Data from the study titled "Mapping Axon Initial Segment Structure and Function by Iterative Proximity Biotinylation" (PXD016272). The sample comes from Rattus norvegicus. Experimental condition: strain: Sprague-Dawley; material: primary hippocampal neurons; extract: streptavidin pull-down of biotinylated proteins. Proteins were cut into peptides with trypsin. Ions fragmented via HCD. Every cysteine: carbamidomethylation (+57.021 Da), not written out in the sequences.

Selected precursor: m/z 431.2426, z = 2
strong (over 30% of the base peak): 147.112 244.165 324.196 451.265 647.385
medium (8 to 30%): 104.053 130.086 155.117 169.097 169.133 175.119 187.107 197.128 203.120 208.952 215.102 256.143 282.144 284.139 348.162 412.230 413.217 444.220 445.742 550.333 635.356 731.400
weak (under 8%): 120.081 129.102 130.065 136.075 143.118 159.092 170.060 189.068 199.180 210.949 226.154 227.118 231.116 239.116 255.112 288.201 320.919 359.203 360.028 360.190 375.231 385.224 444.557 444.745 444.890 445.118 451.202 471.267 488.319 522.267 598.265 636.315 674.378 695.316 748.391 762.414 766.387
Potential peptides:
1. VDPVYIR [good, 90%]
Calculated mass: 860.4756 Da
Precursor error: -5.7 ppm
Backbone bonds with an ion: 6 of 6
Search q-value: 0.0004
Protein: Acetyl-CoA carboxylase 1 (Acaca, P11497)
Location: 2139-2145
Residues whose order the peaks leave open: none
Fragment assignments: 175.119 y1 +R, 288.201 y2 +I, 451.265 y3 +Y, 550.333 y4 +V, 647.385 y5 +P, 324.196 y5²⁺, 762.414 y6 +D, 215.102 b2 +VD, 187.107 a2, 169.133 int PV-CO, 197.128 int PV, 360.190 int PVY, 136.075 Imm-Y